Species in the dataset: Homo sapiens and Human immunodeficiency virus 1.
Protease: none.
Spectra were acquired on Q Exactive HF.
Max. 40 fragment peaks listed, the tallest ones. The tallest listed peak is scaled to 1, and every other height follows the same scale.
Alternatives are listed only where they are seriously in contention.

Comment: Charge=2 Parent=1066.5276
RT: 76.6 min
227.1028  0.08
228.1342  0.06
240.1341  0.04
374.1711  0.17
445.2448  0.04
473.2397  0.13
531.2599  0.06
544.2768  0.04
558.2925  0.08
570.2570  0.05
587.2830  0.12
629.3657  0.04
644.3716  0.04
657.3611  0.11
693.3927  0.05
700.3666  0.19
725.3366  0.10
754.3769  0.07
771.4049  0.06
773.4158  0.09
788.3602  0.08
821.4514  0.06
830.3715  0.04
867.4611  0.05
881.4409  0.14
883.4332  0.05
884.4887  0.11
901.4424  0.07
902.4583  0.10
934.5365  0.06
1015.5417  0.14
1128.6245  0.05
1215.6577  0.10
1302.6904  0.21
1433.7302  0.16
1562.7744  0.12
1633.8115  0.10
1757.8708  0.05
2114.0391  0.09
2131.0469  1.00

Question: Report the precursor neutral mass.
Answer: 2131.041 Da, obtained as 2 × (m/z − 1.00728).

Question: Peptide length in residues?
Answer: It has 20 residues.

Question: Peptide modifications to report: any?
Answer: Yes. To report: cyclisation to pyroglutamate on the N-terminus.

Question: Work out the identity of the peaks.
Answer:
| m/z | ion |
|---|---|
| 644.3716 | y6 |
| 773.4158 | y7 +E |
| 902.4583 | y8 +E |
| 1015.5417 | y9 +L |
| 1128.6245 | y10 +I |
| 1215.6577 | y11 +S |
| 1302.6904 | y12 +S |
| 1433.7302 | y13 +M |
| 1562.7744 | y14 +E |
| 1633.8115 | y15 +A |
| 240.1341 | b2 +[-17.0265]-QK |
| 830.3715 | b8 |
| 1757.8708 | b16 |

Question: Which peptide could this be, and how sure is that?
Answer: {"[-17.0265]-QKTGTAEMSSILEERILGAD": "near certain"}